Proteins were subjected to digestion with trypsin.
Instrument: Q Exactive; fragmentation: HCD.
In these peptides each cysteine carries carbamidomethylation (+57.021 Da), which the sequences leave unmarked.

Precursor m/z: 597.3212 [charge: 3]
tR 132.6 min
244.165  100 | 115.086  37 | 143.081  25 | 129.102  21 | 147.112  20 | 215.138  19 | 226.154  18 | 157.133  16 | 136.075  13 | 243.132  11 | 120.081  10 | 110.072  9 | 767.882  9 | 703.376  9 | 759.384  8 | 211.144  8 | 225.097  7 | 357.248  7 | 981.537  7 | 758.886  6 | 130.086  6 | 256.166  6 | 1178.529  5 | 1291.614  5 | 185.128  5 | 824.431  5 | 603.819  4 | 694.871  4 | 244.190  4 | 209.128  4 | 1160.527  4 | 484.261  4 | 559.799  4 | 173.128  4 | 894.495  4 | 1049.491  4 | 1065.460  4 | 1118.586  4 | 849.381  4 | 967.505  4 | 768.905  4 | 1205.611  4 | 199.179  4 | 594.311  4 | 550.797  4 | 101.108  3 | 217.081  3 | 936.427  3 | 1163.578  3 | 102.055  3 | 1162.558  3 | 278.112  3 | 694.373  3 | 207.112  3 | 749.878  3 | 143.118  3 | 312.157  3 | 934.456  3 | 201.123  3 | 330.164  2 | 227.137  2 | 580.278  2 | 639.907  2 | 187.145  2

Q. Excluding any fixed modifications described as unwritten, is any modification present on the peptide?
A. The answer is no.

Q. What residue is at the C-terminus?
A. Lysine, symbol K.

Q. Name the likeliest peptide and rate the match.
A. AAIESLSHSFYNILPK (prob. 0.99)

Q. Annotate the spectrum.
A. 147.112 -> y1 | 244.165 -> y2 | 357.248 -> y3 | 894.495 -> y7 | 981.537 -> y8 | 1118.586 -> y9 | 559.799 -> y9(2+) | 1205.611 -> y10 | 703.376 -> y12(2+) | 824.431 -> y14(2+) | 143.081 -> b2 | 256.166 -> b3 | 129.102 -> y1-H2O | 130.086 -> y1-NH3 | 226.154 -> y2-H2O | 227.137 -> y2-NH3 | 550.797 -> y9-H2O(2+) | 594.311 -> y10-H2O(2+) | 694.373 -> y12-H2O(2+) | 694.871 -> y12-NH3(2+) | 758.886 -> y13-H2O(2+) | 759.384 -> y13-NH3(2+) | 115.086 -> a2 | 157.133 -> internal AI-CO | 173.128 -> internal SL-CO | 185.128 -> internal AI | 201.123 -> internal SL | 211.144 -> internal LP | 215.138 -> internal IE-CO | 217.081 -> internal ES | 225.097 -> internal SH | 243.132 -> internal IE | 278.112 -> internal YN | 312.157 -> internal IES-H2O | 330.164 -> internal IES | 101.108 -> Imm-K | 102.055 -> Imm-E | 110.072 -> Imm-H | 120.081 -> Imm-F | 136.075 -> Imm-Y

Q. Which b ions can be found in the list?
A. b2 and b3.

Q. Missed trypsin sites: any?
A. It has none.